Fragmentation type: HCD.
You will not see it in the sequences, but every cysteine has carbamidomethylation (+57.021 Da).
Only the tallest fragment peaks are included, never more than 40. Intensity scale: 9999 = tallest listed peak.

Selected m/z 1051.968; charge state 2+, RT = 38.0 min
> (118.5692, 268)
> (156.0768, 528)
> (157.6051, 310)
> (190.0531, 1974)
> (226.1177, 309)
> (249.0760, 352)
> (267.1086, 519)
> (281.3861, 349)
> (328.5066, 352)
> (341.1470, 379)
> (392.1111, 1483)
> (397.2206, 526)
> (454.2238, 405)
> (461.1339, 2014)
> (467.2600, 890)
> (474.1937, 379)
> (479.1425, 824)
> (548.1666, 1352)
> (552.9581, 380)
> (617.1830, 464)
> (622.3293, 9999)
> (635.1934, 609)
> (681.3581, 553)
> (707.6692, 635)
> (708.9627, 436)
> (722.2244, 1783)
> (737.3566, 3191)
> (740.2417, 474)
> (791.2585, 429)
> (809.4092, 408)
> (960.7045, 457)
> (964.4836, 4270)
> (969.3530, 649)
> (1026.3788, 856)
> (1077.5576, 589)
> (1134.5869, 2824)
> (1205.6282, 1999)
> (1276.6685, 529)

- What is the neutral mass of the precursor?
  The m/z less the proton mass (1.00728), all multiplied by 2, is 2101.921 Da.

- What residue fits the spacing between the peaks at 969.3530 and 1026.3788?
  Difference 57.0258, in line with glycine (G) (residue mass 57.0215).

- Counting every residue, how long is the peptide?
  It has 21 residues.

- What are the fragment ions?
  156.0768 -> y1; 190.0531 -> b1; 226.1177 -> internal-PQ; 267.1086 -> y2-17; 341.1470 -> internal-DPQ; 392.1111 -> b3; 397.2206 -> y3; 461.1339 -> b4-18; 467.2600 -> internal-PQLQ; 479.1425 -> b4; 548.1666 -> b5-18; 622.3293 -> y5; 635.1934 -> b6-18; 722.2244 -> b7-18; 737.3566 -> y6; 740.2417 -> b7; 964.4836 -> y9; 969.3530 -> b10; 1026.3788 -> b11; 1077.5576 -> y10; 1134.5869 -> y11; 1205.6282 -> y12; 1276.6685 -> y13

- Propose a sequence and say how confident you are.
  [Acetyl]-M[Oxidation]DSSSSSSAAGLGAVDPQLQH - 99%

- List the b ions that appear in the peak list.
  b1, b3, b4, b7, b10 and b11.

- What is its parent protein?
  Mitochondrial import inner membrane translocase subunit Tim8 A (TIMM8A, O60220), residues 1 to 21.